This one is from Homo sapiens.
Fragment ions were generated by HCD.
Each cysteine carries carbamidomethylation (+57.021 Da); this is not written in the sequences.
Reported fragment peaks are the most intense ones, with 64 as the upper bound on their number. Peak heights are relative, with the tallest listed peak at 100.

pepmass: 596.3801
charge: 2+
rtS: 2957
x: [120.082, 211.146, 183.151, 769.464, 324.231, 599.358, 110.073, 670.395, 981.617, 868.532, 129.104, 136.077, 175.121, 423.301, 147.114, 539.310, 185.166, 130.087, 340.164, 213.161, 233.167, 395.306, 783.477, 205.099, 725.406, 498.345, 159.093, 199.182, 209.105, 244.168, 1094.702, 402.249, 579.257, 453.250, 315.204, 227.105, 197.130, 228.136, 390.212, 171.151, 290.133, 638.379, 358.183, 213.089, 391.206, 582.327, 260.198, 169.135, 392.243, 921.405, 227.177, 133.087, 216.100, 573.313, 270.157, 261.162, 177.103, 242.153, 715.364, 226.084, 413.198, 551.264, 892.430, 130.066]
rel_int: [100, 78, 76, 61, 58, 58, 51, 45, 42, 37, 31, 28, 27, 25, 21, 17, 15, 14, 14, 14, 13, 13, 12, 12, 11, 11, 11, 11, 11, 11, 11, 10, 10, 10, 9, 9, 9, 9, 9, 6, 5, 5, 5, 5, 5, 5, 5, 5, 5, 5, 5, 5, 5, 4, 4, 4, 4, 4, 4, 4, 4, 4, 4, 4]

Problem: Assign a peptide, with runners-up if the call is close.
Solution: PLLVVAPNQLK (confidence 99%)

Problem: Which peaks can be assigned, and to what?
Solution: [(147.114, "y1"), (260.198, "y2"), (599.358, "y5"), (670.395, "y6"), (769.464, "y7"), (868.532, "y8"), (981.617, "y9"), (1094.702, "y10"), (211.146, "b2"), (324.231, "b3"), (423.301, "b4"), (129.104, "y1-H2O"), (130.087, "y1-NH3"), (582.327, "y5-NH3"), (183.151, "a2"), (395.306, "a4"), (185.166, "int. LV-CO"), (199.182, "int. LL-CO"), (213.161, "int. LV"), (227.177, "int. LL"), (242.153, "int. QL"), (340.164, "int. PNQ"), (453.250, "int. PNQL")]

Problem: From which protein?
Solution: Zinc phosphodiesterase ELAC protein 2 (ELAC2, Q9BQ52), residues 575 to 585.

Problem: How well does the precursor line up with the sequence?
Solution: The calculated m/z equals 596.3766; accordingly, the error equals +5.8 ppm.

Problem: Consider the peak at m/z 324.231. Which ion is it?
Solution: m/z 324.231, ion b3, the first 3 residues (PLL), charge 1+.

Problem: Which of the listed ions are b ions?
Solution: b2, b3 and b4.